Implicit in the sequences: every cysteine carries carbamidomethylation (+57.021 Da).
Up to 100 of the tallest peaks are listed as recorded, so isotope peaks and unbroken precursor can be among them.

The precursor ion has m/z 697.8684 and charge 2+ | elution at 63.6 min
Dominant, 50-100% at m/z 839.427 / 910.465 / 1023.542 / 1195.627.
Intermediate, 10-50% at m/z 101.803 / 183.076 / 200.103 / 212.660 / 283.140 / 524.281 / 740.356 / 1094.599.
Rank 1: AQTALAVTDTTFR
Match confidence: very high
Mods: none | Precursor error: +1.5 ppm | Backbone bonds with an ion: 7 of 12 | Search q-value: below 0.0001 | Observed mass: 1393.722 Da | Stretches of unproven order: A1-Q2, T8-D9, T10-R13
Assigned peaks: b2-NH3 at 183.076, b2 at 200.103, b3-H2O at 283.140, y4 at 524.281, y6 at 740.356, y7 at 839.427, y8 at 910.465, y9 at 1023.542, y10 at 1094.599, y11 at 1195.627

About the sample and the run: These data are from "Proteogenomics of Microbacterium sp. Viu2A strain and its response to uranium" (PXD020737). This one is from Microbacterium sp. Proteins separated briefly by SDS-PAGE, excised as polyacrylamide bands, trypsin-digested; peptides analysed by nanoLC-MS/MS on a Q Exactive HF with a 180-min gradient. Experimental condition: strain: Viu2A. Cleavage enzyme: trypsin. The instrument used was Q Exactive HF.